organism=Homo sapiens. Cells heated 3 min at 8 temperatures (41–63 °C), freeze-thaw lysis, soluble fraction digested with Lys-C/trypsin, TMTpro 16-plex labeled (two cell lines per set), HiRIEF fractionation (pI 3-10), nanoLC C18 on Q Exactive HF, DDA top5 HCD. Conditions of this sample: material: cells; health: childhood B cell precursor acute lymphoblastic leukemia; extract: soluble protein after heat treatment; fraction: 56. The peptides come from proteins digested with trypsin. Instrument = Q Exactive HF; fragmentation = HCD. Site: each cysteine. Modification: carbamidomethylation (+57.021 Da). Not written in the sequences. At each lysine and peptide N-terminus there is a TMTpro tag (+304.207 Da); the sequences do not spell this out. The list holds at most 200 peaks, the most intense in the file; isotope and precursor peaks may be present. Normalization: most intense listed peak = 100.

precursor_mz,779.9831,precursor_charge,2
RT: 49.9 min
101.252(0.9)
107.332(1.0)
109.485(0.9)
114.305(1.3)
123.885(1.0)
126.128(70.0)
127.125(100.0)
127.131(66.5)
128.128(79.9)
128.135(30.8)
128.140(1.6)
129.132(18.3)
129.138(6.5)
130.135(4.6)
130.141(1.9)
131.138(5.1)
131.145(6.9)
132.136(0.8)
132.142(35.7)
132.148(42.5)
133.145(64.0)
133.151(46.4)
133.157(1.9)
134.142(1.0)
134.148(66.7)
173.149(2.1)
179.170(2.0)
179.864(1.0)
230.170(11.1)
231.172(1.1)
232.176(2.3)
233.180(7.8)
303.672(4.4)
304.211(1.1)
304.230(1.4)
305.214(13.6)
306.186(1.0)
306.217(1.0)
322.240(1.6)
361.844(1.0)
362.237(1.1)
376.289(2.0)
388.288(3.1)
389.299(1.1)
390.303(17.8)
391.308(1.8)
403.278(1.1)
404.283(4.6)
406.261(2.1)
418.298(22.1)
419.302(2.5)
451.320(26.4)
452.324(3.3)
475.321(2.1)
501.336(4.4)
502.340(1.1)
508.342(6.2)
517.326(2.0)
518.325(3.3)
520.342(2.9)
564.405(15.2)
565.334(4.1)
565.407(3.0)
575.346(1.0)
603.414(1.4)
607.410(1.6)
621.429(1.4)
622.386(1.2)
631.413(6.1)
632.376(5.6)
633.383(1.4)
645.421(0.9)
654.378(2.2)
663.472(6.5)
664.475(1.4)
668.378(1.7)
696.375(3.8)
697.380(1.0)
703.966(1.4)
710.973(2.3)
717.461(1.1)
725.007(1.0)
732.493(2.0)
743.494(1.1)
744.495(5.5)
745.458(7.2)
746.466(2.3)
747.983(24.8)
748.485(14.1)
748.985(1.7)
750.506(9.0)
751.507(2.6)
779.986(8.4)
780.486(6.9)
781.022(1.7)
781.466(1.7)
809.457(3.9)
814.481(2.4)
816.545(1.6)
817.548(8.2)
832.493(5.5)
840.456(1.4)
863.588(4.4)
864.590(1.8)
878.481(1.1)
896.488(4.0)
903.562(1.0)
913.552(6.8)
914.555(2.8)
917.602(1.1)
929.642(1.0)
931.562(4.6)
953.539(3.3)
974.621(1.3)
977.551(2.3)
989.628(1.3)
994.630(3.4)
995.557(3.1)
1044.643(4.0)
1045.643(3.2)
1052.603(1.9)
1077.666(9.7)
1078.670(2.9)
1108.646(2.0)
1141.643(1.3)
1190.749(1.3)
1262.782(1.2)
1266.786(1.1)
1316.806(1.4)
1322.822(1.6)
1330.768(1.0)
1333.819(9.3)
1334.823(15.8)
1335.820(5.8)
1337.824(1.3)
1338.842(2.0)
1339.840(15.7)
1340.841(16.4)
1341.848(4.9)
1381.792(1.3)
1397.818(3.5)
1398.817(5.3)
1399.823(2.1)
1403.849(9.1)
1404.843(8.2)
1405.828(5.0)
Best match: IM[Oxidation]MLSVLK
Probability correct: 0.99
Mods: oxidation on M2; Chemical formula: C58[13C]14H129N11[15N]4O17S2; Calculated mass: 1557.9483 Da; Precursor mass error: +2.1 ppm; Bonds covered: 7 of 7; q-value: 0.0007; From protein: UDP-glucose:glycoprotein glucosyltransferase 1 (UGGT1, Q9NYU2); Observed mass: 1557.952 Da
Ion assignments: 126.128 is reporter ion; 127.125 is reporter ion; 127.131 is reporter ion; 128.128 is reporter ion; 128.135 is reporter ion; 128.140 is reporter ion; 129.132 is reporter ion; 129.138 is reporter ion; 130.135 is reporter ion; 130.141 is reporter ion; 131.138 is reporter ion; 131.145 is reporter ion; 132.136 is reporter ion; 132.142 is reporter ion; 132.148 is reporter ion; 133.145 is reporter ion; 133.151 is reporter ion; 133.157 is reporter ion; 134.142 is reporter ion; 134.148 is reporter ion; 305.214 is cleaved tag; 306.217 is cleaved tag M+1; 390.303 is a1+; 391.308 is a1+ M+1; 418.298 is b1+; 419.302 is b1+ M+1; 451.320 is y1+; 452.324 is y1+ M+1; 501.336 is b2-CH4SO+; 502.340 is b2-CH4SO+ M+1; 564.405 is y2+; 565.334 is b2+; 565.407 is y2+ M+1; 632.376 is b3-CH4SO+; 633.383 is b3-CH4SO+ M+1; 663.472 is y3+; 664.475 is y3+ M+1; 668.378 is a3+; 696.375 is b3+; 697.380 is b3+ M+1; 732.493 is y4-H2O+; 745.458 is b4-CH4SO+; 746.466 is b4-CH4SO+ M+1; 747.983 is precursor-CH4SO++; 748.485 is precursor-CH4SO++ M+1; 748.985 is precursor-CH4SO++ M+2; 750.506 is y4+; 751.507 is y4+ M+1; 779.986 is precursor++; 780.486 is precursor++ M+1; 781.466 is a4+; 809.457 is b4+; 832.493 is b5-CH4SO+; 863.588 is y5+; 864.590 is y5+ M+1; 878.481 is b5-H2O+; 896.488 is b5+; 931.562 is b6-CH4SO+; 977.551 is b6-H2O+; 994.630 is y6+; 995.557 is b6+; 1044.643 is b7-CH4SO+; 1045.643 is b7-CH4SO+ M+1; 1077.666 is y7-CH4SO+; 1078.670 is y7-CH4SO+ M+1; 1108.646 is b7+